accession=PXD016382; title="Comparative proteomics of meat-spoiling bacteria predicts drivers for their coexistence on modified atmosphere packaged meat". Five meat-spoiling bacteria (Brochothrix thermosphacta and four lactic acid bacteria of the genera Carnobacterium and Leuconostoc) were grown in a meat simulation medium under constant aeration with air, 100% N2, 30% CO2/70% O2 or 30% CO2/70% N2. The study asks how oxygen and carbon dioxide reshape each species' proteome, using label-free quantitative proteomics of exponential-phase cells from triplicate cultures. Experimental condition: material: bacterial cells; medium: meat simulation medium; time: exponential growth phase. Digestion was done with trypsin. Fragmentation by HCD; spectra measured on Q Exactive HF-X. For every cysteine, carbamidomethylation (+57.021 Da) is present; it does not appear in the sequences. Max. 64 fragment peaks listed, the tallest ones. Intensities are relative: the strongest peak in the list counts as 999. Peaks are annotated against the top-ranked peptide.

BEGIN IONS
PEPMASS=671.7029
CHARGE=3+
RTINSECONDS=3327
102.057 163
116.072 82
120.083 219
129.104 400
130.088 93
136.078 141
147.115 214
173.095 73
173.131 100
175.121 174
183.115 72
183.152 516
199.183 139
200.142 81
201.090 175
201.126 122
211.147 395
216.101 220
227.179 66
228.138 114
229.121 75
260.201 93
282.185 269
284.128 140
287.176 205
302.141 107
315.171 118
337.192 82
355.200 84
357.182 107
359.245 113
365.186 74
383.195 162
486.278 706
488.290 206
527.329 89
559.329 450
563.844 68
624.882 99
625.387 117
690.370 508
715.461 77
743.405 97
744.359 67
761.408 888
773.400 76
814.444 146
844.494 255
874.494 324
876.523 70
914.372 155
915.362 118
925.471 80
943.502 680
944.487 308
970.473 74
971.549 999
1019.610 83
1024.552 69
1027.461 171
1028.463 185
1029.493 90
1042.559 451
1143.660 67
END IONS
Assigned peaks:
  175.121 y1 +R
  359.245 y3 +AL
  488.290 y4 +E
  559.329 y5 +A
  690.370 y6 +M
  761.408 y7 +A
  874.494 y8 +L
  971.549 y9 +P
  486.278 y9^2+
  200.142 b2 +AK
  527.329 b5 +VVE
  743.405 b7 +SE
  814.444 b8 +A
  1042.559 b10 +EV
  183.115 b2-NH3
  282.185 b3-NH3
  925.471 b9-H2O
  1024.552 b10-H2O
  173.095 int EA-CO
  183.152 int PL-CO
  201.090 int EA
  201.126 int VE-CO
  211.147 int PL
  229.121 int VE
  102.057 imm E
Plausible peptides:
* AKVVESEAEVPLAMAEALR | 0.99
Calculated monoisotopic mass: 2012.0612 Da
Precursor error: +12.7 ppm
Explained intensity: 56%
Source protein: Flotillin-like protein FloA (yqfA, A0A1D2LVS8)
Position in protein: 277-295